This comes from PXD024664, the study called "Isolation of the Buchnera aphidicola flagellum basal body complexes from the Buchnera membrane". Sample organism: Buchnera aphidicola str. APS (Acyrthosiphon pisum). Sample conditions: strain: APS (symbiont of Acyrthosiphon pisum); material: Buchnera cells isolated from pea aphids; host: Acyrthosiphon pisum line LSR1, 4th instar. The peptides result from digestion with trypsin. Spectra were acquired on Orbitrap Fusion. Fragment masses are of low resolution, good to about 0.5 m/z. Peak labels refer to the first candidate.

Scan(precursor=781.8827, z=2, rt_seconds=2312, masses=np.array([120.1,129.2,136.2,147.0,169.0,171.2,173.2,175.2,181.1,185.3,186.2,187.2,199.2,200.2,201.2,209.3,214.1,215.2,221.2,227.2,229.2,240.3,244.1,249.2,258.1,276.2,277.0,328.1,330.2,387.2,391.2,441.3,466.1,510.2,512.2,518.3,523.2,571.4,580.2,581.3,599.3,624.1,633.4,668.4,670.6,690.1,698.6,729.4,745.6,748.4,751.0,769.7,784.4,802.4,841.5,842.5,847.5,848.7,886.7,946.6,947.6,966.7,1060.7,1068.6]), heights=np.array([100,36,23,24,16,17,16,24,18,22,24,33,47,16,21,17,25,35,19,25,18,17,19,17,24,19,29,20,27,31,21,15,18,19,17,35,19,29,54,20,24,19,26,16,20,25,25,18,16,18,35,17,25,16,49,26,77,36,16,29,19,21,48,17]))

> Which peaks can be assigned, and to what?
y_2 276.2
y_4 518.3
y_5 633.4
y_7 847.5
y_8 946.6
y_9 1060.7
b_2 227.2
y_1-H2O 129.2
y_3-H2O 387.2
y_6-NH3 729.4
b_2-H2O 209.3
b_5-H2O 599.3
a_2 199.2
immonium F 120.1
y_7 iso1 848.7
y_8 iso1 947.6

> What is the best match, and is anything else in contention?
1. EPFENVTLDIEEK (confident, 99%)